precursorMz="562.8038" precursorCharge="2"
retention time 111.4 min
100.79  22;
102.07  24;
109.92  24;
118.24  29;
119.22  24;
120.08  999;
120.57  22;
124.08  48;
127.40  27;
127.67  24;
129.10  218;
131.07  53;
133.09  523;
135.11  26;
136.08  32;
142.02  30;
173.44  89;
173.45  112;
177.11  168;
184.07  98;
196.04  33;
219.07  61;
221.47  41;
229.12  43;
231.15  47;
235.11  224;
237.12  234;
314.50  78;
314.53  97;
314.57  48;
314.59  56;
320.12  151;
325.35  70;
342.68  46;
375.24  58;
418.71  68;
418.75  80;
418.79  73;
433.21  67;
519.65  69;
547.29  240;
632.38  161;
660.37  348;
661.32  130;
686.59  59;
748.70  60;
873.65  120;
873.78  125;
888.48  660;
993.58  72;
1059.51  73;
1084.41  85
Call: KVFGDILDFA 90%
PTMs: none | Theoretical neutral mass: 1123.5914 Da | Bonds covered: 4 of 9 | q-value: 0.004 | Taxon: Homo sapiens | Neutral mass: 1123.593 Da
Interpreted peaks:
100.79  22 "unassigned";
102.07  24 "unassigned";
109.92  24 "unassigned";
118.24  29 "unassigned";
119.22  24 "unassigned";
120.08  999 "imm(F)";
120.57  22 "unassigned";
124.08  48 "unassigned";
127.40  27 "unassigned";
127.67  24 "unassigned";
129.10  218 "unassigned";
131.07  53 "unassigned";
133.09  523 "unassigned";
135.11  26 "unassigned";
136.08  32 "unassigned";
142.02  30 "unassigned";
173.44  89 "unassigned";
173.45  112 "unassigned";
177.11  168 "unassigned";
184.07  98 "unassigned";
196.04  33 "unassigned";
219.07  61 "unassigned";
221.47  41 "unassigned";
229.12  43 "unassigned";
231.15  47 "unassigned";
235.11  224 "unassigned";
237.12  234 "y2";
314.50  78 "unassigned";
314.53  97 "unassigned";
314.57  48 "unassigned";
314.59  56 "unassigned";
320.12  151 "FGD internal";
325.35  70 "unassigned";
342.68  46 "unassigned";
375.24  58 "b3";
418.71  68 "unassigned";
418.75  80 "unassigned";
418.79  73 "unassigned";
433.21  67 "FGDI internal";
519.65  69 "unassigned";
547.29  240 "b5";
632.38  161 "a6";
660.37  348 "b6";
661.32  130 "unassigned";
686.59  59 "unassigned";
748.70  60 "unassigned";
873.65  120 "unassigned";
873.78  125 "unassigned";
888.48  660 "b8";
993.58  72 "unassigned";
1059.51  73 "unassigned";
1084.41  85 "unassigned"

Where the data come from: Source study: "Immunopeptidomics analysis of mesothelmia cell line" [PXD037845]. Sampled organism(s): Homo sapiens. Undigested sample; no protease applied. Instrument | Orbitrap Fusion.